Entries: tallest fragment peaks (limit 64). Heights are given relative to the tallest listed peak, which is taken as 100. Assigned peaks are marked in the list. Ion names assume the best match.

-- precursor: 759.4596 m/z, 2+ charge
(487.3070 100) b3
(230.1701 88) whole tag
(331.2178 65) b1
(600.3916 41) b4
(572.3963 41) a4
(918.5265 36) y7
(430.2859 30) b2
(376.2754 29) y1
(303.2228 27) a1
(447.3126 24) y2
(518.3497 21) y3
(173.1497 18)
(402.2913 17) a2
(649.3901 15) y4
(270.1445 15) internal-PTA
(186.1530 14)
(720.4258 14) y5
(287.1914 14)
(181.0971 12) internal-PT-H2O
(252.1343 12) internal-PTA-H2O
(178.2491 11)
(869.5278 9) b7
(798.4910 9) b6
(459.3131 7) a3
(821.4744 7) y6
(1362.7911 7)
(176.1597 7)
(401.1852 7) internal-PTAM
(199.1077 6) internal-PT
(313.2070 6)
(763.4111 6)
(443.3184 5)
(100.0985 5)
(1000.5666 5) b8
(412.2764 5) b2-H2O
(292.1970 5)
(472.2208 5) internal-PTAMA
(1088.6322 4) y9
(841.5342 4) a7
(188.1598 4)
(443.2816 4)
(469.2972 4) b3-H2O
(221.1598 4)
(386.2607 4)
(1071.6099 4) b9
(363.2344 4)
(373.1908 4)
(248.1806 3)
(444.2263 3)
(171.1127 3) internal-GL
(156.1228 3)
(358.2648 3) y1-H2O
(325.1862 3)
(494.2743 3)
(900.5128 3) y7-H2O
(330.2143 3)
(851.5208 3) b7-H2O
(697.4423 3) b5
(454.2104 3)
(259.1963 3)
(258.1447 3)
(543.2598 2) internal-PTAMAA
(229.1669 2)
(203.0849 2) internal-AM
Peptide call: [TMT6plex]-TVGLPTAMAAK[TMT6plex]
Estimated probability: 99%
Close rivals: -
Molecular formula: C62[13C]8H122N14[15N]2O18S
Calculated mass: 1516.9053 Da
Backbone bonds with an ion: 10 of 10
Protein match: Alpha-aminoadipic semialdehyde synthase, mitochondrial (AASS, Q9UDR5)
Residues: 873-883
Measured neutral mass: 1516.905 Da
Order not fixed by the main ion series: none

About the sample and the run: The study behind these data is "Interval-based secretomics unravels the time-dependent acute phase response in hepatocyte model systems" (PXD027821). Sample organism: Homo sapiens. The study measures time-resolved protein secretion of the hepatocyte cell lines HepG2 and HepaRG after acute-phase stimulation with IL1b or IL6, using short serum-free collection windows over several days. It also tests ADAM and matrix metalloprotease inhibitors, such as TAPI-0, for their effect on cell surface shedding. Samples were multiplexed with TMT labels. Conditions of this sample: material: secretome (cell culture supernatant). Digestion was done with trypsin. MS/MS acquired on Q Exactive.